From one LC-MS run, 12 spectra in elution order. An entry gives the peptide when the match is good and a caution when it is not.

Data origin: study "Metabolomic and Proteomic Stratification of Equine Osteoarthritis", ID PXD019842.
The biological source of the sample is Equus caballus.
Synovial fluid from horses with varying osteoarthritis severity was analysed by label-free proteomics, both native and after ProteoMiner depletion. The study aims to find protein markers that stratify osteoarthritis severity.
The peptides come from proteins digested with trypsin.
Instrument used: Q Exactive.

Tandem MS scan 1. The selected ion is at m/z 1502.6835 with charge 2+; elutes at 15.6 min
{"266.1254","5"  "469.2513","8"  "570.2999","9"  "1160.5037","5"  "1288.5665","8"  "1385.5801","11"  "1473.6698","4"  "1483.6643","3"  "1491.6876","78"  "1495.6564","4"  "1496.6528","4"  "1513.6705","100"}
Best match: unknown

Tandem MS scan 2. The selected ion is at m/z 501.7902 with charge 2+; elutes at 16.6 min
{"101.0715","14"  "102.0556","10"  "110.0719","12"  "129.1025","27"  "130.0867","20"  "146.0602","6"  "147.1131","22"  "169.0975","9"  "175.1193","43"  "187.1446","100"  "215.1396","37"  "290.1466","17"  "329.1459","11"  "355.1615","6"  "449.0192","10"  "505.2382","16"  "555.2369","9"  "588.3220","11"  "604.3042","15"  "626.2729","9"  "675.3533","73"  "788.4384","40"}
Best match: TLLARSE[+57.0215]R
Est. probability: 70%
Marked peaks:
{"101.0715","14" [?]  "102.0556","10" [?]  "110.0719","12" [?]  "129.1025","27" [?]  "130.0867","20" [?]  "146.0602","6" [?]  "147.1131","22" [?]  "169.0975","9" [?]  "175.1193","43" [y1+]  "187.1446","100" [a2+]  "215.1396","37" [b2+]  "290.1466","17" [?]  "329.1459","11" [?]  "355.1615","6" [?]  "449.0192","10" [?]  "505.2382","16" [?]  "555.2369","9" [?]  "588.3220","11" [?]  "604.3042","15" [?]  "626.2729","9" [?]  "675.3533","73" [y5+]  "788.4384","40" [y6+]}

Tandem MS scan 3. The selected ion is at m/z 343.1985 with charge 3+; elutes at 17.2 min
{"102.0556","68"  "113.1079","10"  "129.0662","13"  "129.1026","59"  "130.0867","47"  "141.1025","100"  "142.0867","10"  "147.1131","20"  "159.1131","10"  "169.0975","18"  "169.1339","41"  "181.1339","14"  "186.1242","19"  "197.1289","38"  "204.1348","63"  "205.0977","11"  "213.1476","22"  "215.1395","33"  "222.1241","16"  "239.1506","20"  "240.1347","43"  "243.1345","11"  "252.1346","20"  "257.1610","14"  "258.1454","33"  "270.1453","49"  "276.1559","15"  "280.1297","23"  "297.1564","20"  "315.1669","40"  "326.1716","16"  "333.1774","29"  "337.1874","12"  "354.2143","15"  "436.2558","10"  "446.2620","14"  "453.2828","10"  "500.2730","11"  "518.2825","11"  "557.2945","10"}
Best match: KQPVEIE[+57.0215]K
Est. probability: 65%
Next best: KQPVEIEK[+57.0215] [5%]
Positional isomers that this scan does not fully resolve.
Marked peaks (first sequence):
{"102.0556","68" [Imm-E]  "113.1079","10" [?]  "129.0662","13" [?]  "129.1026","59" [y1-H2O+]  "130.0867","47" [y1-NH3+]  "141.1025","100" [?]  "142.0867","10" [?]  "147.1131","20" [y1+]  "159.1131","10" [?]  "169.0975","18" [b3-NH3++]  "169.1339","41" [?]  "181.1339","14" [?]  "186.1242","19" [?]  "197.1289","38" [?]  "204.1348","63" [?]  "205.0977","11" [?]  "213.1476","22" [?]  "215.1395","33" [?]  "222.1241","16" [?]  "239.1506","20" [b2-H2O+]  "240.1347","43" [b2-NH3+]  "243.1345","11" [?]  "252.1346","20" [?]  "257.1610","14" [b2+]  "258.1454","33" [?]  "270.1453","49" [?]  "276.1559","15" [?]  "280.1297","23" [?]  "297.1564","20" [?]  "315.1669","40" [y2-H2O+]  "326.1716","16" [internal PVE]  "333.1774","29" [y2+]  "337.1874","12" [?]  "354.2143","15" [b3+]  "436.2558","10" [b4-NH3+]  "446.2620","14" [y3+]  "453.2828","10" [b4+]  "500.2730","11" [?]  "518.2825","11" [?]  "557.2945","10" [y4-H2O+]}

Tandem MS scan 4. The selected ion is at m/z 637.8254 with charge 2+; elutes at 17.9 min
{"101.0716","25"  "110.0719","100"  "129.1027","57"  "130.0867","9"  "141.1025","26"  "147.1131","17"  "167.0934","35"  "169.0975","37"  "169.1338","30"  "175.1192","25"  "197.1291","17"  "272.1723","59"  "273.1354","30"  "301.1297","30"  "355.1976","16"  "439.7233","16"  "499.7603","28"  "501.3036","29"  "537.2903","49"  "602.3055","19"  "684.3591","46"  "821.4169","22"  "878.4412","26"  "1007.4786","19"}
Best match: APVEH[+57.0215]FHQPR
Est. probability: 75%
Marked peaks:
{"101.0716","25" [Imm-Q]  "110.0719","100" [Imm-H]  "129.1027","57" [?]  "130.0867","9" [?]  "141.1025","26" [a2+]  "147.1131","17" [?]  "167.0934","35" [?]  "169.0975","37" [b2+]  "169.1338","30" [internal PV-CO]  "175.1192","25" [y1+]  "197.1291","17" [internal PV]  "272.1723","59" [y2+]  "273.1354","30" [?]  "301.1297","30" [?]  "355.1976","16" [?]  "439.7233","16" [y6++]  "499.7603","28" [?]  "501.3036","29" [?]  "537.2903","49" [y4+]  "602.3055","19" [y9++]  "684.3591","46" [y5+]  "821.4169","22" [?]  "878.4412","26" [y6+]  "1007.4786","19" [y7+]}

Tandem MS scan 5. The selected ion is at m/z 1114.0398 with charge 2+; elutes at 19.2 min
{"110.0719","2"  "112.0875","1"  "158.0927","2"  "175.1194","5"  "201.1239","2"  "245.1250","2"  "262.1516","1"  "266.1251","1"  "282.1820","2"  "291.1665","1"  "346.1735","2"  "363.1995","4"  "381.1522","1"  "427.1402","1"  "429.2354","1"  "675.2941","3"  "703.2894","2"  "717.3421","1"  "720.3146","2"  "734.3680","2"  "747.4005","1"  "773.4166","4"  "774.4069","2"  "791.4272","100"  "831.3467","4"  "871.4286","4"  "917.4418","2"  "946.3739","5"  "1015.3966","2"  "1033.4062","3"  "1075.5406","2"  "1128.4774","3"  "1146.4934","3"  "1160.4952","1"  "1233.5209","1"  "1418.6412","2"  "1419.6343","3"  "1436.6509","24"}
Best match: NWRPYC[+57.0215]GMLSKSDIKESR
Est. probability: 35%
Marked peaks:
{"110.0719","2" [?]  "112.0875","1" [Imm-R-NH3]  "158.0927","2" [y1-NH3+]  "175.1194","5" [y1+]  "201.1239","2" [?]  "245.1250","2" [y2-NH3+]  "262.1516","1" [y2+]  "266.1251","1" [?]  "282.1820","2" [?]  "291.1665","1" [?]  "346.1735","2" [?]  "363.1995","4" [?]  "381.1522","1" [?]  "427.1402","1" [?]  "429.2354","1" [a3+]  "675.2941","3" [?]  "703.2894","2" [?]  "717.3421","1" [b5+]  "720.3146","2" [?]  "734.3680","2" [?]  "747.4005","1" [y6+]  "773.4166","4" [?]  "774.4069","2" [?]  "791.4272","100" [?]  "831.3467","4" [?]  "871.4286","4" [?]  "917.4418","2" [?]  "946.3739","5" [?]  "1015.3966","2" [?]  "1033.4062","3" [?]  "1075.5406","2" [?]  "1128.4774","3" [?]  "1146.4934","3" [?]  "1160.4952","1" [b9-H2O+]  "1233.5209","1" [?]  "1418.6412","2" [?]  "1419.6343","3" [?]  "1436.6509","24" [?]}

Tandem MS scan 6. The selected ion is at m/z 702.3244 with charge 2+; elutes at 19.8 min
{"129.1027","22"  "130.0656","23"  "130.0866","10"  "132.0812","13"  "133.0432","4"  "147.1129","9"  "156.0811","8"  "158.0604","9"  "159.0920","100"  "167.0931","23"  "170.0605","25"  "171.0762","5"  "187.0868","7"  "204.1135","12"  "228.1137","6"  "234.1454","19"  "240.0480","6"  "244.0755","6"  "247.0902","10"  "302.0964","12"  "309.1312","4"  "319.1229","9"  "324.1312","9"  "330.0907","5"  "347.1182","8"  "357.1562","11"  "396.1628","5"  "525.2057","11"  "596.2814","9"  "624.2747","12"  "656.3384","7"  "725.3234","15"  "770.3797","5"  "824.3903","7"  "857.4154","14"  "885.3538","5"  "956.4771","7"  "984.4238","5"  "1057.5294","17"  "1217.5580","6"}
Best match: WC[+57.0215]TVSNH[+57.0215]EVSK
Est. probability: 50%
Next best: WC[+57.0215]TVSNHE[+57.0215]VSK [25%]
Positional isomers that this scan does not fully resolve.
Marked peaks (first sequence):
{"129.1027","22" [y1-H2O+]  "130.0656","23" [?]  "130.0866","10" [y1-NH3+]  "132.0812","13" [?]  "133.0432","4" [Imm-C(cam)]  "147.1129","9" [y1+]  "156.0811","8" [?]  "158.0604","9" [?]  "159.0920","100" [Imm-W]  "167.0931","23" [?]  "170.0605","25" [?]  "171.0762","5" [?]  "187.0868","7" [?]  "204.1135","12" [?]  "228.1137","6" [?]  "234.1454","19" [y2+]  "240.0480","6" [?]  "244.0755","6" [?]  "247.0902","10" [?]  "302.0964","12" [?]  "309.1312","4" [internal NH[+57.0215]]  "319.1229","9" [a2+]  "324.1312","9" [internal H[+57.0215]E]  "330.0907","5" [?]  "347.1182","8" [b2+]  "357.1562","11" [?]  "396.1628","5" [internal SNH[+57.0215]]  "525.2057","11" [internal SNH[+57.0215]E]  "596.2814","9" [?]  "624.2747","12" [?]  "656.3384","7" [y5+]  "725.3234","15" [?]  "770.3797","5" [y6+]  "824.3903","7" [?]  "857.4154","14" [y7+]  "885.3538","5" [?]  "956.4771","7" [y8+]  "984.4238","5" [?]  "1057.5294","17" [y9+]  "1217.5580","6" [y10+]}

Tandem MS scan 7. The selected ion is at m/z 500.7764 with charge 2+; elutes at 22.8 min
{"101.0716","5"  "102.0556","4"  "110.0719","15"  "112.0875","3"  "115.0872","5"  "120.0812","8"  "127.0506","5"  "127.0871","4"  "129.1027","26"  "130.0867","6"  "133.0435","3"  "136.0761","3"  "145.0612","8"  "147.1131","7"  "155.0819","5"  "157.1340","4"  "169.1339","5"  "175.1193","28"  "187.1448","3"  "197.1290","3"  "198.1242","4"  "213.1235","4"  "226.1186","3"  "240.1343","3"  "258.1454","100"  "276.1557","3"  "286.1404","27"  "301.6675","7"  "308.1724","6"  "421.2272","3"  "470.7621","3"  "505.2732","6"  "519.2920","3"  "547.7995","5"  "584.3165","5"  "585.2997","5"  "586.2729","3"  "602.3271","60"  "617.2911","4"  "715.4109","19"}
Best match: [+57.0215]-DLLPSKDR
Est. probability: 60%
Next best: D[+57.0215]LLPSKDR [10%]
Positional isomers that this scan does not fully resolve.
Marked peaks (first sequence):
{"101.0716","5" [?]  "102.0556","4" [?]  "110.0719","15" [?]  "112.0875","3" [Imm-R-NH3]  "115.0872","5" [?]  "120.0812","8" [?]  "127.0506","5" [?]  "127.0871","4" [?]  "129.1027","26" [?]  "130.0867","6" [?]  "133.0435","3" [?]  "136.0761","3" [?]  "145.0612","8" [a1+]  "147.1131","7" [?]  "155.0819","5" [?]  "157.1340","4" [?]  "169.1339","5" [?]  "175.1193","28" [y1+]  "187.1448","3" [?]  "197.1290","3" [?]  "198.1242","4" [?]  "213.1235","4" [?]  "226.1186","3" [?]  "240.1343","3" [?]  "258.1454","100" [a2+]  "276.1557","3" [?]  "286.1404","27" [b2+]  "301.6675","7" [y5++]  "308.1724","6" [?]  "421.2272","3" [?]  "470.7621","3" [?]  "505.2732","6" [y4+]  "519.2920","3" [?]  "547.7995","5" [?]  "584.3165","5" [y5-H2O+]  "585.2997","5" [y5-NH3+]  "586.2729","3" [?]  "602.3271","60" [y5+]  "617.2911","4" [?]  "715.4109","19" [y6+]}

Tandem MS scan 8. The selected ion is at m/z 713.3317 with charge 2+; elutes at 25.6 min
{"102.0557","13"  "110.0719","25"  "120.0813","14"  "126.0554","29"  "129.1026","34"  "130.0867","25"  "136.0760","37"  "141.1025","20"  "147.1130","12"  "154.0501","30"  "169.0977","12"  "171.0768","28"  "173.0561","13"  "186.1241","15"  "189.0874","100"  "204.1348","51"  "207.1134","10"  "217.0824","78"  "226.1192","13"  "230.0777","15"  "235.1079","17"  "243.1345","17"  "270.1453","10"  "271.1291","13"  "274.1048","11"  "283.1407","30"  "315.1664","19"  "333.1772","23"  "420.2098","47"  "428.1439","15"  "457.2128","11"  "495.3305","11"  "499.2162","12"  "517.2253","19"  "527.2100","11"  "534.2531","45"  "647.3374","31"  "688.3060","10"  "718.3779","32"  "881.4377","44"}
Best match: SEGDGVYALNSE[+57.0215]K
Est. probability: 75%
Marked peaks:
{"102.0557","13" [Imm-E]  "110.0719","25" [?]  "120.0813","14" [?]  "126.0554","29" [?]  "129.1026","34" [y1-H2O+]  "130.0867","25" [y1-NH3+]  "136.0760","37" [Imm-Y]  "141.1025","20" [?]  "147.1130","12" [y1+]  "154.0501","30" [?]  "169.0977","12" [?]  "171.0768","28" [?]  "173.0561","13" [internal GD]  "186.1241","15" [?]  "189.0874","100" [a2+]  "204.1348","51" [?]  "207.1134","10" [internal YA-CO]  "217.0824","78" [b2+]  "226.1192","13" [?]  "230.0777","15" [internal GDG]  "235.1079","17" [internal YA]  "243.1345","17" [?]  "270.1453","10" [?]  "271.1291","13" [?]  "274.1048","11" [b3+]  "283.1407","30" [?]  "315.1664","19" [y2-H2O+]  "333.1772","23" [y2+]  "420.2098","47" [y3+]  "428.1439","15" [b5-H2O+]  "457.2128","11" [?]  "495.3305","11" [?]  "499.2162","12" [?]  "517.2253","19" [y4-NH3+]  "527.2100","11" [b6-H2O+]  "534.2531","45" [y4+]  "647.3374","31" [y5+]  "688.3060","10" [?]  "718.3779","32" [y6+]  "881.4377","44" [y7+]}

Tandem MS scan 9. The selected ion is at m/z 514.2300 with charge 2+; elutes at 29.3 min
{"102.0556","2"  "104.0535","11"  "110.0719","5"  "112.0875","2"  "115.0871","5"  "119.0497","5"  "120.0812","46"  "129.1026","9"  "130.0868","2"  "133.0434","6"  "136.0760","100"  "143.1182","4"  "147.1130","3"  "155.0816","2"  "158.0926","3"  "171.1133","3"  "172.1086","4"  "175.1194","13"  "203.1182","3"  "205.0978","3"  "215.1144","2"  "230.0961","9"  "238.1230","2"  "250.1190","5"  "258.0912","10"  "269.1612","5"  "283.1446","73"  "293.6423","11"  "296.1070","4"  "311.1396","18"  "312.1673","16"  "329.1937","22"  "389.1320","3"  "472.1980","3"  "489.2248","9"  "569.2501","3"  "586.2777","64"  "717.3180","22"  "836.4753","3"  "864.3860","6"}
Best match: YFMPC[+57.0215]PGR
Est. probability: 99%
Calculated monoisotopic mass: 1026.4415 Da; Bonds covered: 6 of 7
Marked peaks:
{"102.0556","2" [?]  "104.0535","11" [Imm-M]  "110.0719","5" [?]  "112.0875","2" [Imm-R-NH3]  "115.0871","5" [?]  "119.0497","5" [?]  "120.0812","46" [Imm-F]  "129.1026","9" [?]  "130.0868","2" [?]  "133.0434","6" [Imm-C(cam)]  "136.0760","100" [Imm-Y]  "143.1182","4" [?]  "147.1130","3" [?]  "155.0816","2" [internal PG]  "158.0926","3" [y1-NH3+]  "171.1133","3" [?]  "172.1086","4" [?]  "175.1194","13" [y1+]  "203.1182","3" [?]  "205.0978","3" [?]  "215.1144","2" [y2-NH3+]  "230.0961","9" [internal PC[+57.0215]-CO]  "238.1230","2" [?]  "250.1190","5" [?]  "258.0912","10" [internal PC[+57.0215]]  "269.1612","5" [?]  "283.1446","73" [a2+]  "293.6423","11" [y5++]  "296.1070","4" [?]  "311.1396","18" [b2+]  "312.1673","16" [y3-NH3+]  "329.1937","22" [y3+]  "389.1320","3" [internal MPC[+57.0215]]  "472.1980","3" [y4-NH3+]  "489.2248","9" [y4+]  "569.2501","3" [y5-NH3+]  "586.2777","64" [y5+]  "717.3180","22" [y6+]  "836.4753","3" [?]  "864.3860","6" [y7+]}

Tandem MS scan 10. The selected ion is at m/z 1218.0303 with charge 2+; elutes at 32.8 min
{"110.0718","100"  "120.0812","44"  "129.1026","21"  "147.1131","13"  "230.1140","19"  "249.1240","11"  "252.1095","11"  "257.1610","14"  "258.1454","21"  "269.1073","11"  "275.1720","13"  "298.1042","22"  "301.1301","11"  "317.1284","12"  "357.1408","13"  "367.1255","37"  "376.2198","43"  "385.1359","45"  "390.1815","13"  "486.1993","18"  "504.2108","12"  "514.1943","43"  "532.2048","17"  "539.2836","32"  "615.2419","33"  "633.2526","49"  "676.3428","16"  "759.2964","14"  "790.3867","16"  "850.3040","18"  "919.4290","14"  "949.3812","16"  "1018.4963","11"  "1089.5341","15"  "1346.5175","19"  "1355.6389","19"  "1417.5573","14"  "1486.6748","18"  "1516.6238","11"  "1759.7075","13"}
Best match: EGMVSIM[+15.9949]SYRNADYSYSMWK via the M+1 peak
Est. probability: 45%
Next best: EGMVSIMSYRNADYSYSM[+15.9949]WK via the M+1 peak [10%]
Positional isomers that this scan does not fully resolve.
Marked peaks (first sequence):
{"110.0718","100" [?]  "120.0812","44" [?]  "129.1026","21" [y1-H2O+]  "147.1131","13" [y1+]  "230.1140","19" [?]  "249.1240","11" [?]  "252.1095","11" [?]  "257.1610","14" [?]  "258.1454","21" [?]  "269.1073","11" [?]  "275.1720","13" [?]  "298.1042","22" [?]  "301.1301","11" [?]  "317.1284","12" [?]  "357.1408","13" [?]  "367.1255","37" [?]  "376.2198","43" [?]  "385.1359","45" [?]  "390.1815","13" [?]  "486.1993","18" [b5-H2O+]  "504.2108","12" [b5+]  "514.1943","43" [?]  "532.2048","17" [?]  "539.2836","32" [?]  "615.2419","33" [?]  "633.2526","49" [?]  "676.3428","16" [?]  "759.2964","14" [?]  "790.3867","16" [?]  "850.3040","18" [?]  "919.4290","14" [?]  "949.3812","16" [?]  "1018.4963","11" [?]  "1089.5341","15" [?]  "1346.5175","19" [?]  "1355.6389","19" [?]  "1417.5573","14" [?]  "1486.6748","18" [?]  "1516.6238","11" [?]  "1759.7075","13" [?]}

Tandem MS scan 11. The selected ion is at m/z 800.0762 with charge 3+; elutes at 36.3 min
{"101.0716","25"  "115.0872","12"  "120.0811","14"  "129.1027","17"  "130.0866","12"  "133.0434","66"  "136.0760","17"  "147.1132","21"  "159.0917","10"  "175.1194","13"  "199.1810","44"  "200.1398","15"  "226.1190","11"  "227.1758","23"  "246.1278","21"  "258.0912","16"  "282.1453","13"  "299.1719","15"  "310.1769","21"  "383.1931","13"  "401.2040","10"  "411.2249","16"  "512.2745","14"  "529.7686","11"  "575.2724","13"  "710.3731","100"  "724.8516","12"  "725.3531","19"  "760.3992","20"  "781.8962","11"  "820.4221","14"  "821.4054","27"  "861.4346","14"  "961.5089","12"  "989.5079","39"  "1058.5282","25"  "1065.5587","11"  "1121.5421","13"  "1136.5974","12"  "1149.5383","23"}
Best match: LLFRDDTQC[+57.0215]LANLQPTTTYK
Est. probability: 99%
Calculated monoisotopic mass: 2397.1998 Da; Bonds covered: 11 of 19
Marked peaks:
{"101.0716","25" [Imm-Q]  "115.0872","12" [?]  "120.0811","14" [Imm-F]  "129.1027","17" [y1-H2O+]  "130.0866","12" [y1-NH3+]  "133.0434","66" [Imm-C(cam)]  "136.0760","17" [Imm-Y]  "147.1132","21" [y1+]  "159.0917","10" [?]  "175.1194","13" [?]  "199.1810","44" [a2+]  "200.1398","15" [?]  "226.1190","11" [internal QP]  "227.1758","23" [b2+]  "246.1278","21" [?]  "258.0912","16" [?]  "282.1453","13" [?]  "299.1719","15" [internal LAN]  "310.1769","21" [y2+]  "383.1931","13" [?]  "401.2040","10" [internal PTTT]  "411.2249","16" [y3+]  "512.2745","14" [y4+]  "529.7686","11" [?]  "575.2724","13" [b9++]  "710.3731","100" [y6+]  "724.8516","12" [?]  "725.3531","19" [?]  "760.3992","20" [b6+]  "781.8962","11" [?]  "820.4221","14" [y7-H2O+]  "821.4054","27" [y7-NH3+]  "861.4346","14" [?]  "961.5089","12" [a8+]  "989.5079","39" [b8+]  "1058.5282","25" [?]  "1065.5587","11" [y9+]  "1121.5421","13" [a9+]  "1136.5974","12" [y10+]  "1149.5383","23" [b9+]}

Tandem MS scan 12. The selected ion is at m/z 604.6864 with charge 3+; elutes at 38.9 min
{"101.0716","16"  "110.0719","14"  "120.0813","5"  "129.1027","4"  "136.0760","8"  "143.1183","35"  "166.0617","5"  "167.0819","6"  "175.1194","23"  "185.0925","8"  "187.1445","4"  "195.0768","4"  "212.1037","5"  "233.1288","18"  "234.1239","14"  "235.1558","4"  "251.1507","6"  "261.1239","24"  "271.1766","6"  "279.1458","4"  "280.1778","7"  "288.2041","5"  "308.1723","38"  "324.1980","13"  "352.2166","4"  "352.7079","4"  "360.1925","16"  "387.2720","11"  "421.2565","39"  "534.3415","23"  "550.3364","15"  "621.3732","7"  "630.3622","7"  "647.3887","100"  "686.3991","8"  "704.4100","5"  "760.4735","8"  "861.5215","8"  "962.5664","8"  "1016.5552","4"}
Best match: [+57.0215]-IHLISTQTTIPYVLR
Est. probability: 65%
Next best: IH[+57.0215]LISTQTTIPYVLR [10%]
Positional isomers that this scan does not fully resolve.
Marked peaks (first sequence):
{"101.0716","16" [Imm-Q]  "110.0719","14" [Imm-H]  "120.0813","5" [?]  "129.1027","4" [?]  "136.0760","8" [Imm-Y]  "143.1183","35" [a1+]  "166.0617","5" [?]  "167.0819","6" [?]  "175.1194","23" [y1+]  "185.0925","8" [?]  "187.1445","4" [?]  "195.0768","4" [?]  "212.1037","5" [?]  "233.1288","18" [internal PY-CO]  "234.1239","14" [?]  "235.1558","4" [?]  "251.1507","6" [internal HL]  "261.1239","24" [internal PY]  "271.1766","6" [y2-NH3+]  "279.1458","4" [?]  "280.1778","7" [a2+]  "288.2041","5" [y2+]  "308.1723","38" [b2+]  "324.1980","13" [y5++]  "352.2166","4" [?]  "352.7079","4" [b6-H2O++]  "360.1925","16" [internal PYV]  "387.2720","11" [y3+]  "421.2565","39" [b3+]  "534.3415","23" [b4+]  "550.3364","15" [y4+]  "621.3732","7" [b5+]  "630.3622","7" [y5-NH3+]  "647.3887","100" [y5+]  "686.3991","8" [?]  "704.4100","5" [b6-H2O+]  "760.4735","8" [y6+]  "861.5215","8" [y7+]  "962.5664","8" [y8+]  "1016.5552","4" [?]}